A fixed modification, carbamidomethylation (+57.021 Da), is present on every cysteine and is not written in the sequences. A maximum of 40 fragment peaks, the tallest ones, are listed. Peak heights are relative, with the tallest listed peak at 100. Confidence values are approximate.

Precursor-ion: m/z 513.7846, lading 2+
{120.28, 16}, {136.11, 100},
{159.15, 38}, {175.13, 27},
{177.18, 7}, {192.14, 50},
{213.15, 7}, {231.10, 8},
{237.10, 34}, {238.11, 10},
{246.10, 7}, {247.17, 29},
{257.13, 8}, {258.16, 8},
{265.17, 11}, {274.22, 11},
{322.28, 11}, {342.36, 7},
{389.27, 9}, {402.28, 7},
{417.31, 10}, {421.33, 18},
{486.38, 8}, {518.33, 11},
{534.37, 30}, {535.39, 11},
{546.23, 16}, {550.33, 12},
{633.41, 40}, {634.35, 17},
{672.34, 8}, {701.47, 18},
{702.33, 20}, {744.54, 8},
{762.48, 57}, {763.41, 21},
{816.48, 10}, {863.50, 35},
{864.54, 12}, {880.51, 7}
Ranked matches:
- YTEVLFVR: confident
Molecular formula: C49H75N11O13 | Calculated mass: 1025.5546 Da | Precursor mass error: +0.1 ppm | Explained intensity: 50%
Fragment matches:
imm. F: 120.28
y1: 175.13
a2: 237.10
b2-18: 247.17
y2-17: 257.13
b2: 265.17
y2: 274.22
y3: 421.33
y4: 534.37
y4+i: 535.39
y5: 633.41
y5+i: 634.35
y6-18: 744.54
y6: 762.48
y6+i: 763.41
y7: 863.50
y7+i: 864.54

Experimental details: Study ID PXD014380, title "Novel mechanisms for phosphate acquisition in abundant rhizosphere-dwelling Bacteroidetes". Source organism: Flavobacterium sp. 316. Cultures in Minimal A medium (glucose) with 1.4 mM or 50 µM KH2PO4, harvested mid-exponential (~18 h); tryptic peptides, nanoLC reversed phase C18 (PepMap), Orbitrap Fusion, HCD with ion trap MS2, label-free quantification (MaxQuant). Sample details: strain: DSM2064 (UW101); treatment: phosphate replete; dose: 1.4 mM KH2PO4; medium: Minimal A medium with glucose. enzyme=trypsin. Tandem mass spectra were obtained on Orbitrap Fusion ETD. Fragment masses are of low resolution, good to about 0.5 m/z.